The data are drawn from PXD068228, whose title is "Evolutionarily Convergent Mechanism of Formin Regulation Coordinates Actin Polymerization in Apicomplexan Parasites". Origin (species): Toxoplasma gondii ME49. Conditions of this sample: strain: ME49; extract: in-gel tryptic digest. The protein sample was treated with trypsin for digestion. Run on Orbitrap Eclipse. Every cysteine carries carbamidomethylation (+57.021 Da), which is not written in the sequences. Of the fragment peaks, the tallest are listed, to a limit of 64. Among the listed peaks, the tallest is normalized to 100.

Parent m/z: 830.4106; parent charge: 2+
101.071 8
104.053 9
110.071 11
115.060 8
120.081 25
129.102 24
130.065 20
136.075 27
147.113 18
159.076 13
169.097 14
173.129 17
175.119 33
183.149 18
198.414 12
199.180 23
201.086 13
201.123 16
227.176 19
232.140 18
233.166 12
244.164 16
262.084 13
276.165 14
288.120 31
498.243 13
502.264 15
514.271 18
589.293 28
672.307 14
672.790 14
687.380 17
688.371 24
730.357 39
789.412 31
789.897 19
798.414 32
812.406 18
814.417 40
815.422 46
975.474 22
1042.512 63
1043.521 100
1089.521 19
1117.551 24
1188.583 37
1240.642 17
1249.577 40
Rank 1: SLPLCNWTVSPETR (confidence 99%)
Monoisotopic mass: 1658.8086 Da | Mass error: -1.2 ppm | Matched intensity: 27% | Protein match: Transmembrane protein (TGME49_272370, S8F1T1) | Location: 2231-2244 | Protein's organism: Toxoplasma gondii
Labelled peaks: a2 173.129 | y1 175.119 | b2 201.123 | y2 276.165 | y4 502.264 | y5 589.293 | y6 688.371 | y12²⁺ 730.357 | y7 789.412 | y8 975.474 | y9 1089.521 | y10 1249.577